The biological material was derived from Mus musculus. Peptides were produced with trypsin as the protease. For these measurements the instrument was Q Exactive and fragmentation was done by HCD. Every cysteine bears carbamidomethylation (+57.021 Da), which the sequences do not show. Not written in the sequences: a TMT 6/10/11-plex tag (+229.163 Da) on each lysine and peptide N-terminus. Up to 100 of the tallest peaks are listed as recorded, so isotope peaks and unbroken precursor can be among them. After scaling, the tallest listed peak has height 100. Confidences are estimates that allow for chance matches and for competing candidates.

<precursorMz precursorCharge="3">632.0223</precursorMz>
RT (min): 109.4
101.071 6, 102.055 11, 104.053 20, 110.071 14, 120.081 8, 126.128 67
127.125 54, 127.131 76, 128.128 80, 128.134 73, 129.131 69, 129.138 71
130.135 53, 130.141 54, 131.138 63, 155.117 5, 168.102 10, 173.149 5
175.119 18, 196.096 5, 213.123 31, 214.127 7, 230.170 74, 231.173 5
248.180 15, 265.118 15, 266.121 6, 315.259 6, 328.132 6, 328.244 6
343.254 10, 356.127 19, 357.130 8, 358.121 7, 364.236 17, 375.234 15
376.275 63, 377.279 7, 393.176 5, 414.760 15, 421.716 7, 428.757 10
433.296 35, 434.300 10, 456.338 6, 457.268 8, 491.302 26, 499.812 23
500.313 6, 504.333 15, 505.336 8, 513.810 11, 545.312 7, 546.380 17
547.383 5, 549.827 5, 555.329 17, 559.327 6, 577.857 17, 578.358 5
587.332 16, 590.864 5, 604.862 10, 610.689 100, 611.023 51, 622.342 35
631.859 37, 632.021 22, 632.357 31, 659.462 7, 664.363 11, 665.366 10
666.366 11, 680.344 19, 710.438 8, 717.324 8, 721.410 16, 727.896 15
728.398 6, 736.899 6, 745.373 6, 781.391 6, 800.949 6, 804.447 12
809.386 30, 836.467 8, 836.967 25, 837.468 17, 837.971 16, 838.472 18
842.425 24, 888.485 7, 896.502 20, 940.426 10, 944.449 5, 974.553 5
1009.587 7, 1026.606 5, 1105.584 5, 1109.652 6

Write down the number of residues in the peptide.
Peptide length = 12 residues.

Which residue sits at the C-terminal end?
Lysine, written K.

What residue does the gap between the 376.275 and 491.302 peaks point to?
That is a gap of 115.027, so it matches aspartate (D) (residue mass 115.027).

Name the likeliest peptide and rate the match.
LIRDEGLM[Oxidation]VMDK
Match confidence: confident
Alternatives: nothing close

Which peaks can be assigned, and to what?
imm E at 102.055 | imm M at 104.053 | reporter at 126.128 | reporter at 127.125 | reporter at 127.131 | reporter at 128.128 | reporter at 128.134 | reporter at 129.131 | reporter at 129.138 | reporter at 130.135 | reporter at 130.141 | reporter at 131.138 | tag ion at 230.170 | tag ion M+1 at 231.173 | a(1)+ at 315.259 | b(1)+ at 343.254 | b(4)++ at 364.236 | y(1)+ at 376.275 | y(1)+ M+1 at 377.279 | b(5)++ at 428.757 | b(2)+ at 456.338 | b(6)++ at 457.268 | y(2)+ at 491.302 | b(7)++ at 513.810 | b(8)++ at 587.332 | p-CH4SO+++ at 610.689 | p-CH4SO+++ M+1 at 611.023 | y(3)+ at 622.342 | p+++ at 632.021 | p+++ M+1 at 632.357 | b(4)-NH3+ at 710.438 | y(4)+ at 721.410 | y(5)-CH4SO+ at 804.447 | b(6)-NH3+ at 896.502 | y(7)-CH4SO+ at 974.553 | b(7)-NH3+ at 1009.587 | b(7)+ at 1026.606 | b(8)-CH4SO+ at 1109.652

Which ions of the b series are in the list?
b1, b2, b4, b5, b6, b7 and b8.